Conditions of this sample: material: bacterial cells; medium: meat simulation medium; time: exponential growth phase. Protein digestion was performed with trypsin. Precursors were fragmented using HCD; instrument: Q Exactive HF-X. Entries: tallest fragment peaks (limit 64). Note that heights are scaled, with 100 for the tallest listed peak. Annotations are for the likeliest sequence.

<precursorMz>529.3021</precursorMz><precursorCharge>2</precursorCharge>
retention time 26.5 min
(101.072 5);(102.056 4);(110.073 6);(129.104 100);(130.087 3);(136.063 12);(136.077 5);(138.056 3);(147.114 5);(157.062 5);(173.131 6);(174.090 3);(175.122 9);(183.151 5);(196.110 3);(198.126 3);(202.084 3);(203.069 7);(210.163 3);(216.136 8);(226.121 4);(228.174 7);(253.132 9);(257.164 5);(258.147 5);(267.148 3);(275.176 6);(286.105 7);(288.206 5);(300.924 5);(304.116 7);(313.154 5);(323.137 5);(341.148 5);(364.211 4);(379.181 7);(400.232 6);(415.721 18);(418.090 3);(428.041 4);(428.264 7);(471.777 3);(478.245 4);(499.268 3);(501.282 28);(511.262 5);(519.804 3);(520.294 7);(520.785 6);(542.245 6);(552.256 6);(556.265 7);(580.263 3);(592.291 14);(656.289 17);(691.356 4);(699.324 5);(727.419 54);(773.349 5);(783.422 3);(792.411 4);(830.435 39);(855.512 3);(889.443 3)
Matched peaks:
ion	m/z
y1 +K	147.114
y2 +Q	275.176
y7	830.435
y7 2+	415.721
b2 +KV	228.174
b7	783.422
y1-H2O	129.104
y1-NH3	130.087
y2-H2O	257.164
y2-NH3	258.147
b2-H2O	210.163
p-H2O 2+	520.294
p-NH3 2+	520.785
Q immonium	101.072
E immonium	102.056
Candidates, best first: {"KVPTEIDQK": "90%"}
Modified residues: none
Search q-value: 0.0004
From protein: 16S rRNA (cytosine(967)-C(5))-methyltransferase (rsmB, A0AB35FYH1)
Species: Leuconostoc gelidum
Measured neutral mass: 1056.590 Da
Order not shown by the fragments: K1-V2, P3-D7
Another precursor seems to contribute: SDTVNYGM[+15.9949]R, 2+, precursor 529.74. Ions: y1 175.122, b2 203.069, b3 304.116, y3 379.181, y4 542.245, y5 656.289